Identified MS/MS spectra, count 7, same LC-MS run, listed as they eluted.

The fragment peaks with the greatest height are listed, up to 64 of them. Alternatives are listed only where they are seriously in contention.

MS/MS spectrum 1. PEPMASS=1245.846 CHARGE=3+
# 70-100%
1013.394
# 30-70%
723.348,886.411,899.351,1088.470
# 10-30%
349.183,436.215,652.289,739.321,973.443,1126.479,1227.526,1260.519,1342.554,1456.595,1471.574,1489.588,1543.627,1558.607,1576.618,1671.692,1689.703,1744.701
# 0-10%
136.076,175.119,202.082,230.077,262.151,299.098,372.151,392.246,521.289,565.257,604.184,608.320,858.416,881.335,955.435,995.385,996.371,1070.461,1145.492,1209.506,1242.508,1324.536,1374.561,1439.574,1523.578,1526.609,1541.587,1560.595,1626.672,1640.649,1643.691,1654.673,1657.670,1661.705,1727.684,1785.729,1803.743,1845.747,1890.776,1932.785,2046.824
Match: (tmtpro)-SESDYSDGDNDSINSTSNSNDTINC(cam)SSESSSR (confidence 99%)
Ions assigned:
* 136.076 = imm. Y
* 175.119 = y1
* 202.082 = int. NS
* 230.077 = int. DN
* 262.151 = y2
* 349.183 = y3
* 392.246 = b1
* 436.215 = y4
* 521.289 = b2
* 565.257 = y5
* 608.320 = b3
* 652.289 = y6
* 723.348 = b4
* 739.321 = y7
* 858.416 = a5
* 881.335 = y8-H2O
* 886.411 = b5
* 899.351 = y8
* 955.435 = b6-H2O
* 973.443 = b6
* 995.385 = y9-H2O
* 996.371 = y9-NH3
* 1013.394 = y9
* 1070.461 = b7-H2O
* 1088.470 = b7
* 1126.479 = y10
* 1145.492 = b8
* 1209.506 = y11-H2O
* 1227.526 = y11
* 1242.508 = b9-H2O
* 1260.519 = b9
* 1324.536 = y25++
* 1342.554 = y12
* 1374.561 = b10
* 1439.574 = y13-NH3
* 1456.595 = y13
* 1471.574 = b11-H2O
* 1489.588 = b11
* 1526.609 = y14-NH3
* 1543.627 = y14
* 1558.607 = b12-H2O
* 1576.618 = b12
* 1640.649 = y15-NH3
* 1657.670 = y15
* 1661.705 = a13
* 1671.692 = b13-H2O
* 1689.703 = b13
* 1727.684 = y16-NH3
* 1744.701 = y16
* 1785.729 = b14-H2O
* 1803.743 = b14
* 1845.747 = y17
* 1890.776 = b15
* 1932.785 = y18
* 2046.824 = y19

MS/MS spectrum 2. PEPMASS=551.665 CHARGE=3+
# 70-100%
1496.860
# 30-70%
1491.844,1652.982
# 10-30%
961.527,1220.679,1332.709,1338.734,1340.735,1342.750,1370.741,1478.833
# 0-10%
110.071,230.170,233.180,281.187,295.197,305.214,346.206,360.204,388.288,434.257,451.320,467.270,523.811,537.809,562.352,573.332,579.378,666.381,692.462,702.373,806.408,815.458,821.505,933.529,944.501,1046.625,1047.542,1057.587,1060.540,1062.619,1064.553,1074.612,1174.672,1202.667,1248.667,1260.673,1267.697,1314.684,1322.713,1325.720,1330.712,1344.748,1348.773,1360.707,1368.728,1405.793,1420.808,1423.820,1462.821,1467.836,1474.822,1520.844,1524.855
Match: (tmtpro)-ERELELQK(tmtpro) (confidence 90%)
Ions assigned:
* 305.214 = whole tag
* 360.204 = b3++
* 434.257 = b1
* 451.320 = y1
* 523.811 = y6-NH3++
* 537.809 = b6++
* 573.332 = b2-NH3
* 579.378 = y2
* 692.462 = y3
* 702.373 = b3-NH3
* 815.458 = b4-NH3
* 821.505 = y4
* 933.529 = a5
* 944.501 = b5-NH3
* 961.527 = b5
* 1057.587 = b6-NH3
* 1074.612 = b6
* 1174.672 = a7
* 1202.667 = b7
* 1652.982 = p

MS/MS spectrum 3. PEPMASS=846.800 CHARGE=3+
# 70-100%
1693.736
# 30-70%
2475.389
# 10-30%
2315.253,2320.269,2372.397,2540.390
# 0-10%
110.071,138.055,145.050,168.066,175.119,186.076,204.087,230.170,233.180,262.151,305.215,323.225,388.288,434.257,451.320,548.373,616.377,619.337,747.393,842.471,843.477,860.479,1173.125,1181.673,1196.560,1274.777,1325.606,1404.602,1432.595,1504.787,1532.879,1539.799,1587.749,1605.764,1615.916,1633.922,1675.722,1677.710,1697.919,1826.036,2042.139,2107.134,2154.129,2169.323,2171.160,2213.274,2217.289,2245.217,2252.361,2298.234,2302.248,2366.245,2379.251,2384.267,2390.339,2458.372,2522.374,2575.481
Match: (tmtpro)-EGQQLM(ox)QEK(tmtpro)PELAASVR (confidence 90%)
Ions assigned:
* 175.119 = y1
* 305.215 = whole tag
* 434.257 = b1
* 616.377 = y6
* 619.337 = b3
* 747.393 = b4
* 842.471 = y8
* 860.479 = b5
* 1274.777 = y9
* 2107.134 = b13

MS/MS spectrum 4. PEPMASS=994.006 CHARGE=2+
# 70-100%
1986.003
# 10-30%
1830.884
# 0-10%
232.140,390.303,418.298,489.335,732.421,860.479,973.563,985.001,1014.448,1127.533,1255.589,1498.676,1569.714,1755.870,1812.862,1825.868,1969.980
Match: (tmtpro)-IANEQISASSTFSDGR (confidence 90%)
Ions assigned:
* 232.140 = y2
* 390.303 = a1
* 418.298 = b1
* 489.335 = b2
* 732.421 = b4
* 860.479 = b5
* 973.563 = b6
* 985.001 = p-H2O++
* 1014.448 = y10
* 1127.533 = y11
* 1255.589 = y12
* 1498.676 = y14
* 1569.714 = y15
* 1755.870 = b14

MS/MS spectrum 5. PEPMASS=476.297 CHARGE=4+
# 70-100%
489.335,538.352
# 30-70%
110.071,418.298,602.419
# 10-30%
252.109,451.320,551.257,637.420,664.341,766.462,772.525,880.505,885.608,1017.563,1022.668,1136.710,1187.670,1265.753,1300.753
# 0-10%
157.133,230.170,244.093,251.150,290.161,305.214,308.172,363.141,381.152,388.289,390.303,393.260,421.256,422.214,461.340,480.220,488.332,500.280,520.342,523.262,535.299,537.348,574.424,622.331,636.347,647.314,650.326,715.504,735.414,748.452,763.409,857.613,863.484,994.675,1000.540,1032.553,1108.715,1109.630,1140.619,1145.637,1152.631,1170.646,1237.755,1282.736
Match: (tmtpro)-LAILGIHNEVSK(tmtpro) (confidence 99%)
Ions assigned:
* 110.071 = imm. H
* 244.093 = int. NE
* 251.150 = int. IH
* 252.109 = int. HN
* 305.214 = whole tag
* 308.172 = int. GIH
* 363.141 = int. HNE-H2O
* 381.152 = int. HNE
* 390.303 = a1
* 418.298 = b1
* 421.256 = int. LGIH
* 422.214 = int. GIHN
* 451.320 = y1
* 461.340 = a2
* 480.220 = int. HNEV
* 489.335 = b2
* 500.280 = y6-H2O++
* 520.342 = y2-H2O
* 538.352 = y2
* 574.424 = a3
* 602.419 = b3
* 637.420 = y3
* 715.504 = b4
* 748.452 = y4-H2O
* 766.462 = y4
* 772.525 = b5
* 857.613 = a6
* 863.484 = y5-NH3
* 880.505 = y5
* 885.608 = b6
* 994.675 = a7
* 1000.540 = y6-NH3
* 1017.563 = y6
* 1022.668 = b7
* 1108.715 = a8
* 1136.710 = b8
* 1170.646 = y8-NH3
* 1187.670 = y8
* 1237.755 = a9
* 1265.753 = b9
* 1282.736 = y9-H2O
* 1300.753 = y9

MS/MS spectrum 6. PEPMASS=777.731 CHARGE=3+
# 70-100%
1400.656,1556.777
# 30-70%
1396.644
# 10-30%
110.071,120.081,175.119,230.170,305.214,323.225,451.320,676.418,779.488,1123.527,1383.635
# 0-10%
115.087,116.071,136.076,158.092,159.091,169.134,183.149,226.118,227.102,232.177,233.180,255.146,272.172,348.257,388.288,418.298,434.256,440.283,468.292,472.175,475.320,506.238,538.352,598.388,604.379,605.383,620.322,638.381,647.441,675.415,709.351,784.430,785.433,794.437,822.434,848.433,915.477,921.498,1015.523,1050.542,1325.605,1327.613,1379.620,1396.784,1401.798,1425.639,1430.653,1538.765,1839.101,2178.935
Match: (tmtpro)-LWAPEEDTATEGGTTPVPR (confidence 90%)
Ions assigned:
* 158.092 = y1-NH3
* 159.091 = imm. W
* 175.119 = y1
* 255.146 = y2-NH3
* 272.172 = y2
* 305.214 = whole tag
* 418.298 = b1
* 468.292 = y4
* 604.379 = b2
* 675.415 = b3
* 784.430 = y8
Probably co-isolated: (tmtpro)-EGMSIVEAMER, charge 2, m/z 778.39; its peaks: y4 506.238, b4 709.351, b5 822.434, b6 921.498, b7 1050.542

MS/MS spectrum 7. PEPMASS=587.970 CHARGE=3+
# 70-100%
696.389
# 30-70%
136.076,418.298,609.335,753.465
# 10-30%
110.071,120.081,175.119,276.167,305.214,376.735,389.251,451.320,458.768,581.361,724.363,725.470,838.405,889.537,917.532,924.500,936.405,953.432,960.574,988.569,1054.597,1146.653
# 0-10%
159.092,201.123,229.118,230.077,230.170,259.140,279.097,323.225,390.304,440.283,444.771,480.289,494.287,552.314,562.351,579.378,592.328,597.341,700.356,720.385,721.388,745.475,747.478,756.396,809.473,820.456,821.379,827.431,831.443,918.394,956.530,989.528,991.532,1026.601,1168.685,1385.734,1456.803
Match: (tmtpro)-LYDLDNDGYITR (confidence 99%)
Ions assigned:
* 136.076 = imm. Y
* 175.119 = y1
* 201.123 = int. DL-CO
* 229.118 = int. DL
* 230.077 = int. DN
* 259.140 = y2-NH3
* 276.167 = y2
* 279.097 = int. YD
* 305.214 = whole tag
* 389.251 = y3
* 390.304 = a1
* 418.298 = b1
* 552.314 = y4
* 581.361 = b2
* 609.335 = y5
* 696.389 = b3
* 724.363 = y6
* 809.473 = b4
* 821.379 = y7-NH3
* 838.405 = y7
* 924.500 = b5
* 936.405 = y8-NH3
* 953.432 = y8

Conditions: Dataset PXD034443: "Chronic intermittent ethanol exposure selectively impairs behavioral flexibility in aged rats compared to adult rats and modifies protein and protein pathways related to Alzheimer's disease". The sample was taken from Rattus norvegicus. Sample conditions: material: hippocampus; time: young adult (8 weeks old at start); tmt mix: ethanol gavage and water gavage rats; fraction: 19. Proteins were subjected to digestion with trypsin. Analysis was carried out on Q Exactive HF.